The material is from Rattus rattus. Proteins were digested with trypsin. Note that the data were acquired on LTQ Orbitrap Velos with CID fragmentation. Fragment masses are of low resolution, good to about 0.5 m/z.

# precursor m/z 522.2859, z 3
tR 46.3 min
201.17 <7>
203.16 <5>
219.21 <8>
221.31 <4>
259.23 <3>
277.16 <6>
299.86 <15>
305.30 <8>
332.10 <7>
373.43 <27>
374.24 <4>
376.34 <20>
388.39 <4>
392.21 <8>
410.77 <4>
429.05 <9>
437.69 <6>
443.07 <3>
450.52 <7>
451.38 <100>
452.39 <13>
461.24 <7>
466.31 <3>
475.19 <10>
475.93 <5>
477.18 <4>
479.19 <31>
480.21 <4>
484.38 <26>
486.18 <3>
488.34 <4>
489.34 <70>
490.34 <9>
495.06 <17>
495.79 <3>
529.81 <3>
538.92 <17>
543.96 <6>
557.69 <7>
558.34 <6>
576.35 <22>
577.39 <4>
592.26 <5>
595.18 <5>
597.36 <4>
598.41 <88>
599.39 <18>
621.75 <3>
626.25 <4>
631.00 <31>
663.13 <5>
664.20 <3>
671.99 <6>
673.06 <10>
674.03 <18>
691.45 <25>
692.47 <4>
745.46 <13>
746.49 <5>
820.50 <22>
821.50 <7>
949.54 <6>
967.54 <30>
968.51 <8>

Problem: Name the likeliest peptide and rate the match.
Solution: [iTRAQ8plex]-AISDEM[Oxidation]FK[iTRAQ8plex]
Assignment confidence: 99%

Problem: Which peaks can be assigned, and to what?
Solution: y1 +K[iTRAQ8plex] = 451.38; y2 +F = 598.41; y2++ = 299.86; y3 +M[Oxidation] = 745.46; y3++ = 373.43; y5++ +DE = 495.06; y6++ +S = 538.92; b1 +[iTRAQ8plex]-A = 376.34; b2 +I = 489.34; b3 +S = 576.35; b4 +D = 691.45; b5 +E = 820.50; b5++ = 410.77; b6 +M[Oxidation] = 967.54; b6++ = 484.38; b6-H2O = 949.54; b6-H2O++ = 475.19; y1 iso1 = 452.39; b2 iso1 = 490.34; b3 iso1 = 577.39; y2 iso1 = 599.39; b4 iso1 = 692.47; y3 iso1 = 746.49; b5 iso1 = 821.50; b6 iso1 = 968.51

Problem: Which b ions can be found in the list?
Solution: b1, b2, b3, b4, b5 and b6.

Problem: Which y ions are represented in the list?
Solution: y1, y2, y3, y5 and y6.